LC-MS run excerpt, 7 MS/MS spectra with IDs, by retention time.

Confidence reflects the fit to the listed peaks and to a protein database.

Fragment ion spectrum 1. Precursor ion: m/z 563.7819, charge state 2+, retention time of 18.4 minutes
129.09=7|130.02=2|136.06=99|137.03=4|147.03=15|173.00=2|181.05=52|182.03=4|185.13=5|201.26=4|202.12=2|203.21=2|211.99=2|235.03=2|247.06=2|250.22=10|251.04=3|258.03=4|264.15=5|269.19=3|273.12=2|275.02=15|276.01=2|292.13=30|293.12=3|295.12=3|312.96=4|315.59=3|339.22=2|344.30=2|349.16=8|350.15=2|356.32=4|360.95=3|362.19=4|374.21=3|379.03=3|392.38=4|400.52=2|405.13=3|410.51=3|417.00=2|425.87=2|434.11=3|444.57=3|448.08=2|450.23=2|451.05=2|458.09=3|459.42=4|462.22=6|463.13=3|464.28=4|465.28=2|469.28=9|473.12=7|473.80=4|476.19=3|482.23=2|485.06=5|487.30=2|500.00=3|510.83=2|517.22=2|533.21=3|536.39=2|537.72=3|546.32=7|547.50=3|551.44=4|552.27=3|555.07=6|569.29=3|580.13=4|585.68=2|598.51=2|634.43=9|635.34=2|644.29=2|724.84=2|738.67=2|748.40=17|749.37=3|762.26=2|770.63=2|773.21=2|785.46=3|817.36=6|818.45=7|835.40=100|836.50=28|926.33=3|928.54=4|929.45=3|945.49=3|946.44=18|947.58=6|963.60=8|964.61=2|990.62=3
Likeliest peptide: YQSNATLVCK 90%
What each peak is:
  147.03 y(1)
  250.22 y(2)
  264.15 a(2)
  275.02 b(2)-NH3
  292.13 b(2)
  349.16 y(3)
  350.15 y(3) iso1
  362.19 b(3)-NH3
  462.22 y(4)
  476.19 b(4)-NH3
  634.43 y(6)
  635.34 y(6) iso1
  748.40 y(7)
  749.37 y(7) iso1
  835.40 y(8)
  836.50 y(8) iso1
  945.49 y(9)-H2O
  946.44 y(9)-NH3
  947.58 y(9)-NH3 iso1
  963.60 y(9)
  964.61 y(9) iso1

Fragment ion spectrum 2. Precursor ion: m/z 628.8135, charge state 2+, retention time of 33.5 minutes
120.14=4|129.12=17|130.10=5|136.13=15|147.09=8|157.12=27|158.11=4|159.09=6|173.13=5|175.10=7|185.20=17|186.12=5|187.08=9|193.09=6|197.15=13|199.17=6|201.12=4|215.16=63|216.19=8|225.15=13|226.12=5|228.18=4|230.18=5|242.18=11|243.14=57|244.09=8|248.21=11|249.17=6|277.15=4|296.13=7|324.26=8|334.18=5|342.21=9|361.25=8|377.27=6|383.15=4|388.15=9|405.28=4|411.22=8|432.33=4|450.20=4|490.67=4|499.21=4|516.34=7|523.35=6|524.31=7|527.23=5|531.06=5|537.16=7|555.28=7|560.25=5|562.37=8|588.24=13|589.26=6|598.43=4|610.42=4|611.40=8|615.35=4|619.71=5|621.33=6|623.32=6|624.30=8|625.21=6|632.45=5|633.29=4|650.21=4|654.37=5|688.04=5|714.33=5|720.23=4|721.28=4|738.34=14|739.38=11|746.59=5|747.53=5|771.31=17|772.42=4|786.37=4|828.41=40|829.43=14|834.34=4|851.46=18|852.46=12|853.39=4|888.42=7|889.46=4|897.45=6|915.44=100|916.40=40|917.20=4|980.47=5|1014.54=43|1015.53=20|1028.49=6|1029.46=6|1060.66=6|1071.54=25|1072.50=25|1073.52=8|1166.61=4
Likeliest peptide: ELVSGGSCYITK 90%
What each peak is:
  129.12 y(1)-H2O
  136.13 imm Y
  147.09 y(1)
  215.16 a(2)
  225.15 b(2)-H2O
  230.18 y(2)-H2O
  243.14 b(2)
  248.21 y(2)
  324.26 b(3)-H2O
  342.21 b(3)
  361.25 y(3)
  411.22 b(4)-H2O
  524.31 y(4)
  714.33 y(6)
  771.31 y(7)
  772.42 y(7) iso1
  828.41 y(8)
  829.43 y(8) iso1
  897.45 y(9)-H2O
  915.44 y(9)
  916.40 y(9) iso1
  1014.54 y(10)
  1015.53 y(10) iso1

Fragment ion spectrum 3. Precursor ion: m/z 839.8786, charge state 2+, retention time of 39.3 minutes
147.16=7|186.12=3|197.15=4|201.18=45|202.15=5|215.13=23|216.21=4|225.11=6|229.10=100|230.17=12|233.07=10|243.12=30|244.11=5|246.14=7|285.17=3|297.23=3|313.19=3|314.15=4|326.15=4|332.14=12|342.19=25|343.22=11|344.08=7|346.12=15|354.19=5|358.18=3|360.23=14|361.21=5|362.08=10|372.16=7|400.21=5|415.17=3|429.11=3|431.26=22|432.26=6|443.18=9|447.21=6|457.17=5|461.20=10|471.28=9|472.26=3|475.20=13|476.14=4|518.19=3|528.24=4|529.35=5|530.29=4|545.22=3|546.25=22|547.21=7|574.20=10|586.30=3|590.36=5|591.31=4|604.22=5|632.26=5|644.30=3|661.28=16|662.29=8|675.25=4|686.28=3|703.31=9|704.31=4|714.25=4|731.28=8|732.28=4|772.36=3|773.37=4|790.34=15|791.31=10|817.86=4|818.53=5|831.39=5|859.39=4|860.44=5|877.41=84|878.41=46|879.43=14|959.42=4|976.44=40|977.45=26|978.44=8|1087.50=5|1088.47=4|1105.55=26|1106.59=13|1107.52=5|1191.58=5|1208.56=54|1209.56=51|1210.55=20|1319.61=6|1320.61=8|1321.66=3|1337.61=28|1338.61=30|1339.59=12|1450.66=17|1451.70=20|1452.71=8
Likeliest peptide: VELECEVSEDDANVK 90%
What each peak is:
  147.16 y(1)
  201.18 a(2)
  229.10 b(2)
  246.14 y(2)
  314.15 a(3)
  342.19 b(3)
  360.23 y(3)
  361.21 y(3) iso1
  431.26 y(4)
  432.26 y(4) iso1
  443.18 a(4)
  471.28 b(4)
  472.26 b(4) iso1
  528.24 y(5)-H2O
  529.35 y(5)-NH3
  546.25 y(5)
  547.21 y(5) iso1
  574.20 b(5)
  644.30 y(6)-NH3
  661.28 y(6)
  662.29 y(6) iso1
  675.25 a(6)
  703.31 b(6)
  704.31 b(6) iso1
  772.36 y(7)-H2O
  773.37 y(7)-NH3
  790.34 y(7)
  859.39 y(8)-H2O
  860.44 y(8)-NH3
  877.41 y(8)
  878.41 y(8) iso1
  959.42 y(9)-NH3
  976.44 y(9)
  977.45 y(9) iso1
  1087.50 y(10)-H2O
  1105.55 y(10)
  1106.59 y(10) iso1
  1191.58 y(11)-NH3
  1208.56 y(11)
  1209.56 y(11) iso1
  1320.61 y(12)-NH3
  1321.66 y(12)-NH3 iso1
  1337.61 y(12)
  1338.61 y(12) iso1
  1450.66 y(13)

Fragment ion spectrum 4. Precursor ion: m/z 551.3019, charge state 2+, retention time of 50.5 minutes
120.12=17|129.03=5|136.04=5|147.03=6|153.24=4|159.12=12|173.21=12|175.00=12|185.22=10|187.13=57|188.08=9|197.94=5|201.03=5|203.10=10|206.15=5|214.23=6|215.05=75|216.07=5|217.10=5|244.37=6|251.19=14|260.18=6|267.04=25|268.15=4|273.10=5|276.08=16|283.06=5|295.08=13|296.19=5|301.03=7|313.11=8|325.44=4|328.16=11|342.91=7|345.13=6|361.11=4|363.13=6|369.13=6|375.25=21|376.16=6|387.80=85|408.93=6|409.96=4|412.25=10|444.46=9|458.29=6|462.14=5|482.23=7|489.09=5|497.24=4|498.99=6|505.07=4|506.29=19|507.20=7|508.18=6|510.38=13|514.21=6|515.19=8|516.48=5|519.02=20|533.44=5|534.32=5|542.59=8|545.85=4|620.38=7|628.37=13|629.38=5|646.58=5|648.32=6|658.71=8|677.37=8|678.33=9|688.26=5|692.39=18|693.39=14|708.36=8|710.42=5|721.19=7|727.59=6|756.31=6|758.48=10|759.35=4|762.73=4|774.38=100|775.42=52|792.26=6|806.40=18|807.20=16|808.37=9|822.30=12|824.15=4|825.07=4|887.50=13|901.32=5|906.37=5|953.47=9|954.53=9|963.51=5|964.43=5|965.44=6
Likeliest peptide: DVLPGSAVCLK 90%
What each peak is:
  129.03 y(1)-H2O
  147.03 y(1)
  187.13 a(2)
  215.05 b(2)
  260.18 y(2)
  267.04 y(5)(2+)
  328.16 b(3)
  345.13 y(3)-H2O
  363.13 y(3)
  387.80 y(8)(2+)
  444.46 y(9)(2+)
  462.14 y(4)
  482.23 b(5)
  542.59 precursor-H2O(2+)
  620.38 y(6)
  677.37 y(7)
  756.31 y(8)-H2O
  774.38 y(8)
  775.42 y(8) iso1
  887.50 y(9)

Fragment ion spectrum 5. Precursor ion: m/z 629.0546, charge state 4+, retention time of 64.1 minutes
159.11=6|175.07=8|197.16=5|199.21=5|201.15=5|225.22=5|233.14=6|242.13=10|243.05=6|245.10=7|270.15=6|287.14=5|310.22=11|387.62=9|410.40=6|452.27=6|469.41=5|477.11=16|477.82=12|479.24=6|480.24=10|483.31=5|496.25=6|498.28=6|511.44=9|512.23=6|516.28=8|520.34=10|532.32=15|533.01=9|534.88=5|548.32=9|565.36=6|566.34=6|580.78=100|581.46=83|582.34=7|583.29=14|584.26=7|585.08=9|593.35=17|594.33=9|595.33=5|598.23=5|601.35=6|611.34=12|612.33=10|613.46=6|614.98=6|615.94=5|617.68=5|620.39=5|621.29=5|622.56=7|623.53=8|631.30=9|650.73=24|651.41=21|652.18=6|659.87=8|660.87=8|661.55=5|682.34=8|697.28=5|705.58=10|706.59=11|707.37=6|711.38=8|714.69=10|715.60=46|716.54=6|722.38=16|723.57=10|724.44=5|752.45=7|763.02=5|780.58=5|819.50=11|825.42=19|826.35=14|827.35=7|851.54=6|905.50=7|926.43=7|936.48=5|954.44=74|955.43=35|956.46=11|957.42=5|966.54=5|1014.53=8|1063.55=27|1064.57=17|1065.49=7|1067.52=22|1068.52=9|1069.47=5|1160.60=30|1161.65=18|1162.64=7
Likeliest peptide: GADVHLECELQGTPPFHVSWYK 90%
What each peak is:
  159.11 imm W
  310.22 y(2)
  477.82 b(9)(2+)
  479.24 y(3)-NH3
  480.24 b(5)
  496.25 y(3)
  532.32 y(8)(2+)
  580.78 y(9)(2+)
  583.29 y(4)
  584.26 y(4) iso1
  593.35 b(6)
  611.34 b(17)(3+)
  631.30 y(10)(2+)
  659.87 y(11)(2+)
  682.34 y(5)
  722.38 b(7)
  780.58 y(13)(2+)
  819.50 y(6)
  825.42 b(8)
  954.44 b(9)
  955.43 b(9) iso1
  966.54 y(7)
  1063.55 y(8)
  1064.57 y(8) iso1
  1067.52 b(10)
  1068.52 b(10) iso1
  1160.60 y(9)
  1161.65 y(9) iso1

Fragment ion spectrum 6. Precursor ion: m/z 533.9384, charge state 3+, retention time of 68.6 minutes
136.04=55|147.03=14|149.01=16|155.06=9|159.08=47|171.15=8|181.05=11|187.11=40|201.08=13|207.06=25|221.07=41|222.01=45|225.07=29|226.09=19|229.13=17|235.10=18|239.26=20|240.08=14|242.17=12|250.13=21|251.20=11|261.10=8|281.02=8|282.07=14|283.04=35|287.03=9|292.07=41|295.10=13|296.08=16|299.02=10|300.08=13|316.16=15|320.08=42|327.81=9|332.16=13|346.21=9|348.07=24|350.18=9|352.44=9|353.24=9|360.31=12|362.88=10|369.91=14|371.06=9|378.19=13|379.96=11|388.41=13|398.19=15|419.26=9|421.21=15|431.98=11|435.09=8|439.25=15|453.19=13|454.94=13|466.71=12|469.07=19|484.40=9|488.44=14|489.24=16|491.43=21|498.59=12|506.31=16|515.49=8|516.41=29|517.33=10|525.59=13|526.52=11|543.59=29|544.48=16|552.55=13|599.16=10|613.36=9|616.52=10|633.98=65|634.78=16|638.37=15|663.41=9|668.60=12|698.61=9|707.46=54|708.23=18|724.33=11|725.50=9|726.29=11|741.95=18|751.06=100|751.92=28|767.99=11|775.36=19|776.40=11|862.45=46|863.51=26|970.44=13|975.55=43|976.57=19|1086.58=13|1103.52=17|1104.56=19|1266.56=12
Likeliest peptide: VSFYQLSHFLQCK 90%
What each peak is:
  136.04 imm Y
  147.03 y(1)
  159.08 a(2)
  187.11 b(2)
  250.13 y(2)
  316.16 b(3)-H2O
  369.91 b(6)(2+)
  378.19 y(3)
  388.41 y(6)(2+)
  431.98 y(7)(2+)
  488.44 y(8)(2+)
  491.43 y(4)
  552.55 y(9)(2+)
  633.98 y(10)(2+)
  638.37 y(5)
  707.46 y(11)(2+)
  751.06 y(12)(2+)
  775.36 y(6)
  776.40 y(6) iso1
  862.45 y(7)
  863.51 y(7) iso1
  975.55 y(8)
  976.57 y(8) iso1
  1103.52 y(9)
  1266.56 y(10)

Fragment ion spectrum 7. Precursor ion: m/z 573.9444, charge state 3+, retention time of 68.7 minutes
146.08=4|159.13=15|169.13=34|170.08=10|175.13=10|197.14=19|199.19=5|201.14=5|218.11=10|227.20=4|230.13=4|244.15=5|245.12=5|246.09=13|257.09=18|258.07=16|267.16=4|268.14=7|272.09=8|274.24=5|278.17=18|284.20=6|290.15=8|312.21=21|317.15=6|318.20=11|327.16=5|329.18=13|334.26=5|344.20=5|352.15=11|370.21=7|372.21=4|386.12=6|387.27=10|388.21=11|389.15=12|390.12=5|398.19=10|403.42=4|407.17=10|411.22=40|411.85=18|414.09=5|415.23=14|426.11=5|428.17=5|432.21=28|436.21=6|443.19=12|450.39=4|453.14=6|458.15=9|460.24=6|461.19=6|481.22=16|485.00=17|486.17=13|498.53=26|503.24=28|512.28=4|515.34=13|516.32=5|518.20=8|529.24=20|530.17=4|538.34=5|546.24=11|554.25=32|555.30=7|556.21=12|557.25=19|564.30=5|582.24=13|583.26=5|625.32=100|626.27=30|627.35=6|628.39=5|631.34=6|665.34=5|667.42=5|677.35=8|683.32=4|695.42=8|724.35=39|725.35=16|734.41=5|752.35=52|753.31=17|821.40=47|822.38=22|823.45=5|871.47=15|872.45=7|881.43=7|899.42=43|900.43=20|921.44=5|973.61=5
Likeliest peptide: DVHETLGFPVAFECR 90%
What each peak is:
  175.13 y(1)
  197.14 b(2)-H2O
  278.17 y(2)
  352.15 b(3)
  389.15 y(3)-H2O
  407.17 y(3)
  411.22 y(7)(2+)
  450.39 b(8)(2+)
  481.22 b(4)
  485.00 y(8)(2+)
  554.25 y(4)
  555.30 y(4) iso1
  582.24 b(5)
  583.26 b(5) iso1
  625.32 y(5)
  626.27 y(5) iso1
  677.35 b(6)-H2O
  695.42 b(6)
  724.35 y(6)
  725.35 y(6) iso1
  752.35 b(7)
  821.40 y(7)
  822.38 y(7) iso1
  881.43 b(8)-H2O
  899.42 b(8)
  900.43 b(8) iso1

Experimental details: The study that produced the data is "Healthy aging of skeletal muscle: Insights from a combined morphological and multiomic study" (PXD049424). Organism of origin: Homo sapiens. The sample: material: skeletal muscle biopsy; clinical group: healthy (no neuromuscular disorder); extract: whole tissue protein lysate, tryptic digest. Protease for the digest: trypsin. Acquisition: HCD on Orbitrap Fusion Lumos. Expect fragment mass errors of up to 0.5 m/z.